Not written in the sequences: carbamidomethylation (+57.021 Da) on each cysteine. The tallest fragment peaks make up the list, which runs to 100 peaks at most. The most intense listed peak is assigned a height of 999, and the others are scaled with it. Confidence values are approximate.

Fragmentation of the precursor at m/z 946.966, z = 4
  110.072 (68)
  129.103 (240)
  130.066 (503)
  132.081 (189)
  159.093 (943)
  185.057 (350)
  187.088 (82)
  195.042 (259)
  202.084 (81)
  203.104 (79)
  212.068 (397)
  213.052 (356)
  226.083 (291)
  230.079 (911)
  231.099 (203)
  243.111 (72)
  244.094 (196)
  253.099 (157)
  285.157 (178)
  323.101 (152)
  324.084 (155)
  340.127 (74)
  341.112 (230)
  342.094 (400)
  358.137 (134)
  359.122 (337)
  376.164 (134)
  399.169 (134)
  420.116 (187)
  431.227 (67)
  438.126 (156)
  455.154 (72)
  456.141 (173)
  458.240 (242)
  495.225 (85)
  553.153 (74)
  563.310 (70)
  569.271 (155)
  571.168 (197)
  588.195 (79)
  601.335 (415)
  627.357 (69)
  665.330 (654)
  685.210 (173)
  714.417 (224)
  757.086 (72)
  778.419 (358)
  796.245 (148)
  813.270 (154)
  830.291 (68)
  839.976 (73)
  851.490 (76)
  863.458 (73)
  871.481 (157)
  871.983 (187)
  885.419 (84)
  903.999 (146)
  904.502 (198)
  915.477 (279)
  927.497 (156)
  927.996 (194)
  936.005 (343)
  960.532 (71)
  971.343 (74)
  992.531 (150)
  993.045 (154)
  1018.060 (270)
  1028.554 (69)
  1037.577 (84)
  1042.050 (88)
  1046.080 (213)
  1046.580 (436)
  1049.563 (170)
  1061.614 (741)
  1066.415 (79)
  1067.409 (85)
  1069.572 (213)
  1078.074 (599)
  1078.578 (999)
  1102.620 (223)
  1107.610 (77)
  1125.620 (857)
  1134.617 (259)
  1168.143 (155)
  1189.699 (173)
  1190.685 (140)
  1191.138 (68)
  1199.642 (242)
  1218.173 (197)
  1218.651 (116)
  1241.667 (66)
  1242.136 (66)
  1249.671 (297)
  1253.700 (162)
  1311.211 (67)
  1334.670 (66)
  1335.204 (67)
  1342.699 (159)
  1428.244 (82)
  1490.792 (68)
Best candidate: DNENDNQTGLWTELGNIENNFLKPLHIGLNM(+15.99)SK
Match probability: 99%
Formula: C163H254N46O56S; Calculated monoisotopic mass: 3783.8163 Da; Explained intensity: 74%; Backbone bonds with an ion: 19 of 32; Neutral mass: 3783.835 Da; Order not fixed by the main ion series: D1-N2, N4-D5, N6-Q7, T8-L10, T12-E13, N19-L22, G28-L29, N30-K33
Peak assignments: 110.072 is imm. H, 129.103 is y1-H2O, 159.093 is imm. W, 202.084 is a2, 203.104 is TE-CO internal, 212.068 is b2-H2O, 213.052 is b2-NH3, 226.083 is NE-H2O internal, 230.079 is b2, 231.099 is TE internal, 243.111 is NQ internal, 244.094 is NE internal, 285.157 is LGN internal, 340.127 is NEN-H2O internal, 341.112 is b3-H2O, 342.094 is b3-NH3, 358.137 is NEN internal, 359.122 is b3, 376.164 is NNF internal, 431.227 is y4-CH4SO, 455.154 is b4-H2O, 456.141 is b4-NH3, 458.240 is y8++, 495.225 is y4, 563.310 is y10++, 571.168 is b5-NH3, 588.195 is b5, 601.335 is y6-CH4SO, 627.357 is y11++, 665.330 is y6, 685.210 is b6-NH3, 714.417 is y7-CH4SO, 778.419 is y7, 813.270 is b7-NH3, 830.291 is b7, 871.481 is y15++, 871.983 is y15++ isotope, 903.999 is y16-CH4SO++, 904.502 is y16-CH4SO++ isotope, 915.477 is y8, 927.497 is y16-NH3++, 927.996 is y16-NH3++ isotope, 936.005 is y16++, 971.343 is b9-NH3, 992.531 is y17++, 1028.554 is y9, 1046.080 is y19-CH4SO++, 1046.580 is y19-CH4SO++ isotope, 1049.563 is y18++, 1061.614 is y10-CH4SO, 1069.572 is y19-NH3++, 1078.074 is y19++, 1078.578 is y19++ isotope, 1102.620 is y20-CH4SO++, 1107.610 is y10-H2O, 1125.620 is y10, 1134.617 is y20++, 1249.671 is y22++, 1253.700 is y11, 1342.699 is y23++

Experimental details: Derived from Homo sapiens. Peptides were produced with trypsin as the protease. Frag. method: HCD.